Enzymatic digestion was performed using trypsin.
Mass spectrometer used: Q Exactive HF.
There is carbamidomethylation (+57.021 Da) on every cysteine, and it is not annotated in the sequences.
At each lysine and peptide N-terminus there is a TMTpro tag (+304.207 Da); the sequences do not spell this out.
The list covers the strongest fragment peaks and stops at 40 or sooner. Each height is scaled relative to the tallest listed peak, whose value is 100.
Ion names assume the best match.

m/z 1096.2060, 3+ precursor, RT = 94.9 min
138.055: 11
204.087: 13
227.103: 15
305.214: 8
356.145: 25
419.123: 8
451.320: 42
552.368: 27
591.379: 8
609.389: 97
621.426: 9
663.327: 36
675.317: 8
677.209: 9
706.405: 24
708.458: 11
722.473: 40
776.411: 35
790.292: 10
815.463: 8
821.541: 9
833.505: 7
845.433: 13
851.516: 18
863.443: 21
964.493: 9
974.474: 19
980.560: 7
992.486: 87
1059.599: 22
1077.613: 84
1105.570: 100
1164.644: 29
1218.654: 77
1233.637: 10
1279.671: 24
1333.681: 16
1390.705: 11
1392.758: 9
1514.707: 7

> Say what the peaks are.
451.320 y1; 552.368 y2; 609.389 y3; 722.473 y4; 851.516 y5; 980.560 y6; 1077.613 y7; 1164.644 y8; 1279.671 y9; 1392.758 y10; 663.327 b3; 776.411 b4; 863.443 b5; 992.486 b6; 1105.570 b7; 1218.654 b8; 1333.681 b9; 1390.705 b10; 591.379 y3-H2O; 833.505 y5-H2O; 1059.599 y7-H2O; 845.433 b5-H2O; 974.474 b6-H2O; 964.493 a6; 227.103 internal-PE; 356.145 internal-PEE; 419.123 internal-N(deam)GMD; 305.214 intact tag

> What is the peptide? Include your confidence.
NEDLSELLN(deam)GMDEELDSPEELGTK, almost certain, 99%

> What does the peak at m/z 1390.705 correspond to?
m/z 1390.705 is labelled b10, which refers to the first 10 residues (NEDLSELLNG), charge 1+.

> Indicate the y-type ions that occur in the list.
y1, y2, y3, y4, y5, y6, y7, y8, y9 and y10.

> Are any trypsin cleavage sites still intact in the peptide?
None present.